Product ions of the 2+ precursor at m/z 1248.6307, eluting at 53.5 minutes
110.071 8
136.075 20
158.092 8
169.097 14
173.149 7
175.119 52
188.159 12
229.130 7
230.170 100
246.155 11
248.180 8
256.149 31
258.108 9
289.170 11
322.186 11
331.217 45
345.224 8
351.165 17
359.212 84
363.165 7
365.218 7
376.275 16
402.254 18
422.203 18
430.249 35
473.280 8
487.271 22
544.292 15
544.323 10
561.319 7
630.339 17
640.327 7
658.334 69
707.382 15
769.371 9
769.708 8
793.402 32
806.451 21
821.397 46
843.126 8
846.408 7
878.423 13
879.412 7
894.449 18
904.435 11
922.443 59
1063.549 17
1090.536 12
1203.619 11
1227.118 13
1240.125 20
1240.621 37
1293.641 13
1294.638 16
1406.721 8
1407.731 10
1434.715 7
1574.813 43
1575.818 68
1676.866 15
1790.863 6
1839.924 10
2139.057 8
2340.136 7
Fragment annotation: 175.119 y1+ | 246.155 y2+ | 345.224 y3+ | 473.280 y4+ | 544.323 y5+ | 707.382 y6+ | 806.451 y7+ | 1063.549 y9+ | 1293.641 y11+ | 1406.721 y12+ | 1574.813 y14+ | 359.212 b1+ | 430.249 b2+ | 487.271 b3+ | 544.292 b4+ | 658.334 b5+ | 821.397 b6+ | 922.443 b7+ | 1090.536 b9+ | 1203.619 b10+ | 158.092 y1-NH3+ | 229.130 y2-NH3+ | 640.327 b5-H2O+ | 904.435 b7-H2O+ | 331.217 a1+ | 402.254 a2+ | 630.339 a5+ | 793.402 a6+ | 894.449 a7+ | 1240.125 parent-NH3++ | 169.097 int. PA | 258.108 int. EQ | 363.165 int. YAQ | 136.075 imm(Y) | 230.170 intact tag | 1240.621 parent-NH3++ isotope | 1294.638 y11+ isotope | 1407.731 y12+ isotope | 1575.818 y14+ isotope
Plausible peptides:
1. [+229.1629]-EAGGNYTPALTEQEVYAQVAR (confidence 99%)
Chemical formula: C106[13C]4H171N28[15N]O37
Theoretical neutral mass: 2495.2495 Da
Share of listed intensity explained: 79%
Source protein: Paired amphipathic helix protein Sin3a (Sin3a, Q60520)
Species: Mus musculus
Measured neutral mass: 2495.247 Da

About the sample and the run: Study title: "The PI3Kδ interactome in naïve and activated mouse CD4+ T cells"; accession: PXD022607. Organism: Mus musculus. Conditions of this sample: material: CD4+ T cell blasts; extract: streptavidin affinity purification; mixed: p110δ-AviTag vs control pull-down, unstimulated vs TCR-stimulated. Peptides were produced with trypsin as the protease. Instrument: Q Exactive Plus (fragmentation by HCD).